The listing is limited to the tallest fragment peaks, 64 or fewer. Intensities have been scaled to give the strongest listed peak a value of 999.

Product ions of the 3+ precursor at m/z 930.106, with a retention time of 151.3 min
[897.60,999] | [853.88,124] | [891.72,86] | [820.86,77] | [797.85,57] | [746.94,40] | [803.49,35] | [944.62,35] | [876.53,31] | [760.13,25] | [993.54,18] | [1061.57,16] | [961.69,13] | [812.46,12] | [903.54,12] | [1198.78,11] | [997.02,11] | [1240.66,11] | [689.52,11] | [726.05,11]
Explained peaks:
  803.49 b(6)
  746.94 b(12)++
  876.53 b(14)++ +MQ
  760.13 b(19)+++
  797.85 b(20)+++ +I
  1198.78 y(11)-H3PO4
  944.62 y(17)-H3PO4++
  820.86 b(21)-H3PO4+++
  853.88 b(21)+++ or b(22)-H3PO4+++
  897.60 prec-H3PO4+++
Leading candidate: (+229.16)-DLGGAC(+57.02)PPQDHDMQGLAERIS(+79.97)VL (confidence 0.80)
Observed mass: 2787.296 Da

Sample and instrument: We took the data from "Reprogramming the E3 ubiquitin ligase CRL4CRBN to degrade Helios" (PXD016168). Organism of origin: Homo sapiens. Conditions of this sample: run type: fraction series; strain: Jurkat; material: cells; health: T-cell acute lymphoblastic leukemia cell line; time: 4 hours; tmt channels: vehicle (DMSO) x3, ALV1 1 µM, ALV2 1 µM; fraction: 12. Protein digestion was performed with trypsin. Setup: Orbitrap Fusion Lumos, CID. The fragment scans are low resolution (about ±0.5 m/z).